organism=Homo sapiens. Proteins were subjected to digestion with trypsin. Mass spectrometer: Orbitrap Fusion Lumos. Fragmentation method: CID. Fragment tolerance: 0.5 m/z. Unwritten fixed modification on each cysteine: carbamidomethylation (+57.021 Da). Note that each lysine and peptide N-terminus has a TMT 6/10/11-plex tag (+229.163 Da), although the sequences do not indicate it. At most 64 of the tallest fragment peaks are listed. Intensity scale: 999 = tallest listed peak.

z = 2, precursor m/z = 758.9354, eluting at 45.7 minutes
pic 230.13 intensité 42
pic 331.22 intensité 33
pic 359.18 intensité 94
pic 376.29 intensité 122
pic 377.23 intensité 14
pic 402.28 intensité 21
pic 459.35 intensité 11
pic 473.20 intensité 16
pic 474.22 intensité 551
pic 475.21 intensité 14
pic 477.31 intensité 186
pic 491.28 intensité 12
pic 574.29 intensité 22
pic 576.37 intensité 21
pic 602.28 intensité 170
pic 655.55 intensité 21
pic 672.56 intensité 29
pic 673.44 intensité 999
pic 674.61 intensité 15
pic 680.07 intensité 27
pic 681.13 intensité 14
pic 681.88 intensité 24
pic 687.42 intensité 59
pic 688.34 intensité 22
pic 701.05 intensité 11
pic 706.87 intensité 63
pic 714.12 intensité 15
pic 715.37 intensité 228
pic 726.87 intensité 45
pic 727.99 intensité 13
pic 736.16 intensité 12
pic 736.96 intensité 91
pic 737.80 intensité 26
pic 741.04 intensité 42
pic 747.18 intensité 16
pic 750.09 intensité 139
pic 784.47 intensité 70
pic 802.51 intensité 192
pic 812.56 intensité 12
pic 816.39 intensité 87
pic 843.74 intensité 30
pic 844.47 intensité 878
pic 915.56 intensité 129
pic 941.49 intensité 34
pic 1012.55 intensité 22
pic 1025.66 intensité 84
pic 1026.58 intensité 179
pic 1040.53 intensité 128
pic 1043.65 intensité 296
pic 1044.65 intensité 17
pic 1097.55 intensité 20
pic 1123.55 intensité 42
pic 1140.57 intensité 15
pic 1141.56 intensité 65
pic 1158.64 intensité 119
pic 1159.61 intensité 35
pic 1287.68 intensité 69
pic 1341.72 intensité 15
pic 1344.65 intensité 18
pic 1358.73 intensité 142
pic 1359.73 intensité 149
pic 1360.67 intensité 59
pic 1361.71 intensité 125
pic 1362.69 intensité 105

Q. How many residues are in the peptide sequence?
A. The peptide has 9 residues.

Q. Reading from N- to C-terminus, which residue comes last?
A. Residue: lysine (K).

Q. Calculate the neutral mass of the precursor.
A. Mass (neutral) 1515.856 Da, computed as (m/z − 1.00728) × 2.

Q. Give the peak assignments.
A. y1+ 376.29, y2+ 477.31, y3+ 576.37, y4+ 673.44, y5+ 802.51, y6+ 915.56, y7+ 1043.65, y8+ 1158.64, b1+ 359.18, b2+ 474.22, b3+ 602.28, b4+ 715.37, b5+ 844.47, b6+ 941.49, b7+ 1040.53, b8+ 1141.56, y4-H2O+ 655.55, y5-H2O+ 784.47, y7-H2O+ 1025.66, y7-NH3+ 1026.58, b8-H2O+ 1123.55, a1+ 331.22, a3+ 574.29, a4+ 687.42, a5+ 816.39, a7+ 1012.55, parent-H2O++ 750.09, y1+ 13C 377.23, b2+ 13C 475.21, y4+ 13C 674.61, y7+ 13C 1044.65, y8+ 13C 1159.61

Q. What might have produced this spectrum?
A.
1. EDQLEPVTK - 99%

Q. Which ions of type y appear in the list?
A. y1, y2, y3, y4, y5, y6, y7 and y8.